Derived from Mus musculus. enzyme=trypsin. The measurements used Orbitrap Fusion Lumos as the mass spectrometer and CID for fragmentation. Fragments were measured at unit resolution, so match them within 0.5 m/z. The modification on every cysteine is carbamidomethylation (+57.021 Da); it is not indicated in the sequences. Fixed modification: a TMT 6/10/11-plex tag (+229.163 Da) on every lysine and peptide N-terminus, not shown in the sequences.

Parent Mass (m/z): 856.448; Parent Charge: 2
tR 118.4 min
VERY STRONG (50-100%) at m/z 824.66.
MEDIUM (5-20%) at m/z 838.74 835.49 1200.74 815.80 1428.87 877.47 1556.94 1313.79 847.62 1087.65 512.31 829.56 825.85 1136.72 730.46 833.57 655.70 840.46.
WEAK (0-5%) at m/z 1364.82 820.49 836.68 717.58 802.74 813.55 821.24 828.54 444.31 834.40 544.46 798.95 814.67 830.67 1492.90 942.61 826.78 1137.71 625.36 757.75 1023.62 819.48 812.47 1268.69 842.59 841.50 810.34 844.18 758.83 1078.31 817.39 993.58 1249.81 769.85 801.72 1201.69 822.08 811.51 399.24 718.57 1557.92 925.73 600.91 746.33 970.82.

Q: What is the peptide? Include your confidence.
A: VDSAQM(ox)PLILDQH
Confidence: 0.99
Other possibilities: n/a

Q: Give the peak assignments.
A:
y3: 399.24
b2: 444.31
y4: 512.31
y5: 625.36
b5: 730.46
y7: 835.49
y7 M+1: 836.68
precursor-18^2: 847.62
b6: 877.47
b8: 1087.65
b9: 1200.74
b9 M+1: 1201.69
y11: 1268.69
b10: 1313.79
b11: 1428.87
b12: 1556.94
b12 M+1: 1557.92

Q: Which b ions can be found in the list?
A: b2, b5, b6, b8, b9, b10, b11 and b12.

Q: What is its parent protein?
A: Alpha-sarcoglycan (Sgca, P82350), residues 375 to 387.

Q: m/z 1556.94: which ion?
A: m/z 1556.94 is labelled b12, which refers to the first 12 residues (VDSAQMPLILDQ), charge 1+.